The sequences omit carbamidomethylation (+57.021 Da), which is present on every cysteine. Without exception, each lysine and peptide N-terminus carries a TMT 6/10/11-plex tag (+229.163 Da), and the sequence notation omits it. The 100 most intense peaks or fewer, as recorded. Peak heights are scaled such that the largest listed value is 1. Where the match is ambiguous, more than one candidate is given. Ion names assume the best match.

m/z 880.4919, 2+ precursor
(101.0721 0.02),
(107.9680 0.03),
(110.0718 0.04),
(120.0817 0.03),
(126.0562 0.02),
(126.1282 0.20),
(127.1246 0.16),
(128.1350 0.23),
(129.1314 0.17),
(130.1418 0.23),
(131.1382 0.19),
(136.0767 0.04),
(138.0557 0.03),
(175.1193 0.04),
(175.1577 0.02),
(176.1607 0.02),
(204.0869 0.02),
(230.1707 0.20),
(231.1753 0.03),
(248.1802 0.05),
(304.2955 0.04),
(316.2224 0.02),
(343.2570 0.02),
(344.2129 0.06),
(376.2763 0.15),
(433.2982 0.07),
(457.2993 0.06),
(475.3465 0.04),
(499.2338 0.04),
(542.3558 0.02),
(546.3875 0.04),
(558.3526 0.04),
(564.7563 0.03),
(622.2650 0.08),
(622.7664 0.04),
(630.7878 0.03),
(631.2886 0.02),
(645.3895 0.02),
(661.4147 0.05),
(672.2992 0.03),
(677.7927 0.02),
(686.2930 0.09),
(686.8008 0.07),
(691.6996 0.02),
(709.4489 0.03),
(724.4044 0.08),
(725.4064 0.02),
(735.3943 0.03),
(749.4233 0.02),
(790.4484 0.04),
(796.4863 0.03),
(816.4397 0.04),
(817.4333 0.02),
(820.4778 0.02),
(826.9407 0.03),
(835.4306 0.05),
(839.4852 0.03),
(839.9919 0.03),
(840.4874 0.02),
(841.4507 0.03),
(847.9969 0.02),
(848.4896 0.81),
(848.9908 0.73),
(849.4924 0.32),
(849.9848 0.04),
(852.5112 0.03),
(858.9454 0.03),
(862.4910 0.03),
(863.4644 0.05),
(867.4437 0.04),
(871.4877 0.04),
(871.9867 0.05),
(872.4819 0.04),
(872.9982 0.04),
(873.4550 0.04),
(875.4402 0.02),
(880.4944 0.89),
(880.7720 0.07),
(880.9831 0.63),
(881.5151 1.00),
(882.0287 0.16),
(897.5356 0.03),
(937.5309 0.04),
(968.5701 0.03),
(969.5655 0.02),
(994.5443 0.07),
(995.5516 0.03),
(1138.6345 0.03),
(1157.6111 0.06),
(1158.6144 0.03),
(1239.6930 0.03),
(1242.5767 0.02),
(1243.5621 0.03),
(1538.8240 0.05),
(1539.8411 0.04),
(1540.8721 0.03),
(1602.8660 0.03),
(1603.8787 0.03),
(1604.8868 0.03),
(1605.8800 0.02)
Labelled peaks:
376.28: y1 +K
433.30: y2 +G
546.39: y3 +L
709.45: y4 +Y
796.49: y5 +S
897.54: y6 +T
968.57: y7 +A
344.21: b1 +N
457.30: b2 +L
558.35: b3 +T
645.39: b4 +S
863.46: b6 +M(ox)A
1239.69: y10-CH4SO
316.22: a1
871.49: parent-H2O++
871.99: parent-NH3++
880.49: parent++
136.08: imm(Y)
230.17: intact tag
126.13: reporter ion
127.12: reporter ion
128.14: reporter ion
129.13: reporter ion
130.14: reporter ion
131.14: reporter ion
231.18: intact tag iso1
872.48: parent-NH3++ iso1
969.57: y7 iso1
Best hit: NLTSM(ox)ATSYLGK
Confidence: firm, 99%
Mods: oxidation on M5; Formula: C71[13C]8H132N16[15N]2O24S; Theoretical neutral mass: 1758.9592 Da; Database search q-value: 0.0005; Observed mass: 1758.969 Da; Residues whose order the peaks leave open: none

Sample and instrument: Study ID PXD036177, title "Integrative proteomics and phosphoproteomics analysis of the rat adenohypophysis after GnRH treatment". The sample originates from Rattus norvegicus. Experimental condition: material: adenohypophysis; multiplexed conditions: negative control and GnRH (gonadorelin) treated. Digestion protease: trypsin. Spectra from Q Exactive HF, fragmentation method HCD.